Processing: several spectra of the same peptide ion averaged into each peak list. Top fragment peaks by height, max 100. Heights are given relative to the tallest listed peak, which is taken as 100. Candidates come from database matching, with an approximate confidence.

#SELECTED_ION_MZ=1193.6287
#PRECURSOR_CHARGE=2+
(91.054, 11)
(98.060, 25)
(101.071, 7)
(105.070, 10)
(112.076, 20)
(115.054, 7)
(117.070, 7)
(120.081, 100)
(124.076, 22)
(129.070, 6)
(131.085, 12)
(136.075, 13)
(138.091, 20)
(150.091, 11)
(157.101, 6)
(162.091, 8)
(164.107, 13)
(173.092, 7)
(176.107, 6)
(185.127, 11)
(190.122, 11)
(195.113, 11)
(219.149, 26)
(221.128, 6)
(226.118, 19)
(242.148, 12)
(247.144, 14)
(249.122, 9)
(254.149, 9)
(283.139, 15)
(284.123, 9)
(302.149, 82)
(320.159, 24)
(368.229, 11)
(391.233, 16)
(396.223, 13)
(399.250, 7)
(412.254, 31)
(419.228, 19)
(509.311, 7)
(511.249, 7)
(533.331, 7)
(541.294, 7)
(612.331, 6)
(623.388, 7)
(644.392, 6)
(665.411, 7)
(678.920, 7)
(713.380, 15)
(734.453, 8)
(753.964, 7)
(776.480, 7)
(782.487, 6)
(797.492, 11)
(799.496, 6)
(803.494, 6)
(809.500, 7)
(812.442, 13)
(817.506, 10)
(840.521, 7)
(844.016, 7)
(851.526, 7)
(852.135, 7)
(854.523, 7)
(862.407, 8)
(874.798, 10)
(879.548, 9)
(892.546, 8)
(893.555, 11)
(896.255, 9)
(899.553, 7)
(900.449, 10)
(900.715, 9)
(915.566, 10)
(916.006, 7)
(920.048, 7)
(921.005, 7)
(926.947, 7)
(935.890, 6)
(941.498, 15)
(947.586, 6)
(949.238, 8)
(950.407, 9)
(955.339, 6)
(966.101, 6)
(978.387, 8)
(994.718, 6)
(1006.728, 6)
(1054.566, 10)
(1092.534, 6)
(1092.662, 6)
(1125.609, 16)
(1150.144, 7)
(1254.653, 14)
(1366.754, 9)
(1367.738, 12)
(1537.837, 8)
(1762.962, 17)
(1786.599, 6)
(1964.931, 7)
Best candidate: ATFVVDPQ[Deamidated]GIIQ[Deamidated]AIEVTAEGIGR (toss-up); else ATFVVDPQGIIQ[Deamidated]AIEVTAEGIGR[Deamidated] (long shot)
Positional isomers that this scan does not fully resolve.
Interpreted peaks, assuming the first: b_2 173.092; b_3 320.159; b_4 419.228; b_3-H2O 302.149; b_11-NH3 1125.609; b_12-NH3 1254.653; a_4 391.233; internal PQ[Deamidated]G 284.123; Imm-F 120.081

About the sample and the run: Sample species: Escherichia coli. The method of fragmentation was HCD.